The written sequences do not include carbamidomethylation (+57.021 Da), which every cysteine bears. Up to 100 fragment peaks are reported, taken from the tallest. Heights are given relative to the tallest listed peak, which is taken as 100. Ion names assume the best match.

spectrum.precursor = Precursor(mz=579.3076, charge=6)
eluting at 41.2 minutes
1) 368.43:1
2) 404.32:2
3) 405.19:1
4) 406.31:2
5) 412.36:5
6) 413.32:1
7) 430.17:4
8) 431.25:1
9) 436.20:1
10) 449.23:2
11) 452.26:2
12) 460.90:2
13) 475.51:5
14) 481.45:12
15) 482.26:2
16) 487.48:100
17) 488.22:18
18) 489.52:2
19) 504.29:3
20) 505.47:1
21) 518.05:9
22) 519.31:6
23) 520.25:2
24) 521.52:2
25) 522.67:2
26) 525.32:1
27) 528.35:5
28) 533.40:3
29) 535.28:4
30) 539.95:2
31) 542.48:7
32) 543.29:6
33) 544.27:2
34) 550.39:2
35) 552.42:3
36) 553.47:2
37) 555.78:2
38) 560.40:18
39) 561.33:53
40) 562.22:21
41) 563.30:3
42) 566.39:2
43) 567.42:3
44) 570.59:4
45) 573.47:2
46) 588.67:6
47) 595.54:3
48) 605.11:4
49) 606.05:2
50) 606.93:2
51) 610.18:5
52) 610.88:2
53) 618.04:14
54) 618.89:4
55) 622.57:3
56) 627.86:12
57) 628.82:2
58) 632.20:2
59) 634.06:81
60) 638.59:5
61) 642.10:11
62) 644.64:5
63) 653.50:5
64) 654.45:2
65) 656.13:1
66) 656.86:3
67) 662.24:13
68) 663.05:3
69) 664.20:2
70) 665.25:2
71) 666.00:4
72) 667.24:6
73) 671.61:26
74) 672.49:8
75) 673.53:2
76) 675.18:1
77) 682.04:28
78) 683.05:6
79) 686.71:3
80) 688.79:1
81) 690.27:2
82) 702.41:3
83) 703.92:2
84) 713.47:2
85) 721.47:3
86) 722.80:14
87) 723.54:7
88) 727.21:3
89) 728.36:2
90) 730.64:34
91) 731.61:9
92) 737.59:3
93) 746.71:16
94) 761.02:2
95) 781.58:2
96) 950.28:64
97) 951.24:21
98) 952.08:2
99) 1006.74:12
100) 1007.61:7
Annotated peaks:
m/z 518.05: y9^2+
m/z 561.33: y10^2+
m/z 618.04: y11^2+
m/z 634.06: b19^3+
m/z 671.61: b20^3+
m/z 722.80: b22^3+
m/z 730.64: y14^2+
m/z 746.71: b23^3+
m/z 950.28: b19^2+
m/z 1006.74: b20^2+
Possible peptides:
* AHGQKVGDALTLAVGHLDDLPGALSNLSDLHAHK (high, 95%)
Precursor error: -1.3 ppm
Share of listed intensity explained: 39%
Cleavages seen: 6 of 33
Order taken from the database: A1-D19, P21-G22, N26-K34

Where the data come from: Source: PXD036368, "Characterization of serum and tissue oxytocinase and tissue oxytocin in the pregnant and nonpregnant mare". Sampled organism(s): Equus caballus. The study characterizes oxytocinase (LNPEP) and oxytocin (OXT) in mares across reproductive states and tissues. For LC-MS/MS, SDS-PAGE gel bands at the expected molecular weights of LNPEP (about 115-150 kDa) and OXT (about 10-17 kDa) were excised from equine tissue extracts to confirm protein identity. Enzyme used for proteolysis: trypsin. Acquired on Orbitrap Fusion. The fragment scans are low resolution (about ±0.5 m/z).